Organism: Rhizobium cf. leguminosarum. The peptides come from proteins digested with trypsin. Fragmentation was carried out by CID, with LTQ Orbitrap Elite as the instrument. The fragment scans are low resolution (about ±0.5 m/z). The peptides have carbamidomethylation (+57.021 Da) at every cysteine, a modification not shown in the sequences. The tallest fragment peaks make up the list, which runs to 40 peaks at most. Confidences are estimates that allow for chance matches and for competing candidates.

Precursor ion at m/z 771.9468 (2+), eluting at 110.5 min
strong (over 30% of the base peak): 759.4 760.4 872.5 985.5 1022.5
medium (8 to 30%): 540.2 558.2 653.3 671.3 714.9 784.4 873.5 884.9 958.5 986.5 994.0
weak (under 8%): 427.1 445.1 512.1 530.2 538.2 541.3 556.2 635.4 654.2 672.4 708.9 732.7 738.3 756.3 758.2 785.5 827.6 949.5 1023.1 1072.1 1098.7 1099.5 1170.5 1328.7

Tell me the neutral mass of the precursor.
It is 1541.879 Da, since (m/z − 1.00728) × 2 gives that value.

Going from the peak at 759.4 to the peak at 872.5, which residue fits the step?
The interval measures 113.1 and matches leucine or isoleucine (L/I), residue mass 113.1.

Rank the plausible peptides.
TLDDILIPAFAVVR
Reliability: firm

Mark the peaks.
b4-18 427.1
b4 445.1
a5 530.2
b5-18 540.2
b5-18+i 541.3
b5 558.2
b6-18 653.3
b6-18+i 654.2
b6 671.3
b6+i 672.4
y7 759.4
y7+i 760.4
b7 784.4
b7+i 785.5
y8 872.5
y8+i 873.5
y9 985.5
y9+i 986.5
y10 1098.7
b10 1099.5
b11 1170.5
y12 1328.7

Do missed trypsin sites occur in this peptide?
The peptide contains none.

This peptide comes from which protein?
Protein translocase subunit SecA (secA, B5ZRT0, Rhizobium leguminosarum), residues 61 to 74 (shared; other genes: 1).